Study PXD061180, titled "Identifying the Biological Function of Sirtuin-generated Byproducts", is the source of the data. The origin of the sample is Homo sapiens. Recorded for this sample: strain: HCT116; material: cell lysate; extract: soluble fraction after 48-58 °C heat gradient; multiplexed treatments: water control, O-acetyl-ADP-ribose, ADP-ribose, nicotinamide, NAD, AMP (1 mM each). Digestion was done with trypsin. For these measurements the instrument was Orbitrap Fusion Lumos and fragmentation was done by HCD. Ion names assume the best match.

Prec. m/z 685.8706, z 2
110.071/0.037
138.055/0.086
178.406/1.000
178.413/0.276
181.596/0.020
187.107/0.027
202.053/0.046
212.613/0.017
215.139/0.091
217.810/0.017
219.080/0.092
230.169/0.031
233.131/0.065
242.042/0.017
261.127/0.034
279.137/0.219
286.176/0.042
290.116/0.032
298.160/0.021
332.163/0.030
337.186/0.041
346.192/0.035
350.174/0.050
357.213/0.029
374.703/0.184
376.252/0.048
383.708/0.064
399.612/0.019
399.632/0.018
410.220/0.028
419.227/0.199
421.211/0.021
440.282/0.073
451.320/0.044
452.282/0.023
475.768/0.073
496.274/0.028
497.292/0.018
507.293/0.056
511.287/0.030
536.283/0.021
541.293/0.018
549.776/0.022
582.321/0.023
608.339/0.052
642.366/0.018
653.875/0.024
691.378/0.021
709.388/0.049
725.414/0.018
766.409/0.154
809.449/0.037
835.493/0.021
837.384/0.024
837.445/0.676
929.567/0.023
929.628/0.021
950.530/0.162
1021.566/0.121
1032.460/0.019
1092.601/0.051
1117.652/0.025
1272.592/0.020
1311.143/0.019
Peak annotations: 215.139 = y2-CH4SO, 261.127 = y2-H2O, 279.137 = y2, 286.176 = y3-CH4SO, 290.116 = int(AAM[Oxidation]), 332.163 = y3-H2O, 350.174 = y3, 357.213 = y4-CH4SO, 376.252 = b1, 421.211 = y4, 507.293 = b2, 608.339 = b3, 653.875 = parent-CH4SO^2+, 691.378 = b4-H2O, 709.388 = b4, 766.409 = b5, 809.449 = a6, 837.445 = b6, 950.530 = b7, 1021.566 = b8, 1092.601 = b9
Leading candidate: [TMTpro]-AMTTGAIAAM[Oxidation]L
Match probability: 0.99
Modifications: a TMTpro tag on the N-terminus and oxidation on M10
Molecular formula: C52[13C]7H104N12[15N]2O18S2
Calculated mass: 1369.7270 Da
Mass error: -0.3 ppm
Bond coverage: 9 of 10
Species: Homo sapiens
Precursor neutral mass: 1369.727 Da
Residues the ladder does not order: M10-L11